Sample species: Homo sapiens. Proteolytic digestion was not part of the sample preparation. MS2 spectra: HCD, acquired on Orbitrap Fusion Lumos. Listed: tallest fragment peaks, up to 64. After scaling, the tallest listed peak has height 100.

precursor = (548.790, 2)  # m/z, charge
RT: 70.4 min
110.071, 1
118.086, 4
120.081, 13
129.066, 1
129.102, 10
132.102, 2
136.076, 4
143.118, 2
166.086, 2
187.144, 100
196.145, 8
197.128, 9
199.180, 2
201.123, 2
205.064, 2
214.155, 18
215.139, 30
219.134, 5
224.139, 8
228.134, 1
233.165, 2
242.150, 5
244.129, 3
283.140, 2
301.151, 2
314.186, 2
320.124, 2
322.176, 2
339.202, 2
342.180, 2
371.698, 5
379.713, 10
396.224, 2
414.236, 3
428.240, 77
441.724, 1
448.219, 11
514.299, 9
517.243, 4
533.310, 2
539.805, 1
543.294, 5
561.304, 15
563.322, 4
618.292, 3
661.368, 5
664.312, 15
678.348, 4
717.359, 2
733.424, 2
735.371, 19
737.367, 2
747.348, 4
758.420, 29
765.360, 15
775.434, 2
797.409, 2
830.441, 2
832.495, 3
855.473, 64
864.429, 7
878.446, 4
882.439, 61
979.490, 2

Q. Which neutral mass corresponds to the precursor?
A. Result 1095.565 Da; calc: (m/z − 1.00728) × 2.

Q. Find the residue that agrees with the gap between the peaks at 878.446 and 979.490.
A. The observed gap, 101.044, agrees with the residue mass of threonine (T), 101.048.

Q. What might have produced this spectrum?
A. TLFGDKLCTV
Confidence: 0.99

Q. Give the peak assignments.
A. 187.144 is a2, 882.439 is y8, 215.139 is b2, 735.371 is y7, 120.081 is immonium F, 448.219 is int(FGDK), 197.128 is b2-H2O, 864.429 is y8-H2O, 219.134 is y2, 878.446 is b8, 678.348 is y6, 563.322 is y5, 118.086 is y1, 244.129 is int(DK), 414.236 is int(GDKL), 979.490 is b9, 320.124 is int(FGD), 717.359 is y7-H2O, 205.064 is int(CT), 201.123 is y2-H2O, 301.151 is int(GDK), 775.434 is b7, 441.724 is y8++

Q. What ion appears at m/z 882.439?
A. The ion y8 accounts for m/z 882.439: the last 8 residues (FGDKLCTV), charge 1+.

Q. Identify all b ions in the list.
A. b2, b7, b8 and b9.

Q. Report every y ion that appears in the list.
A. y1, y2, y5, y6, y7 and y8.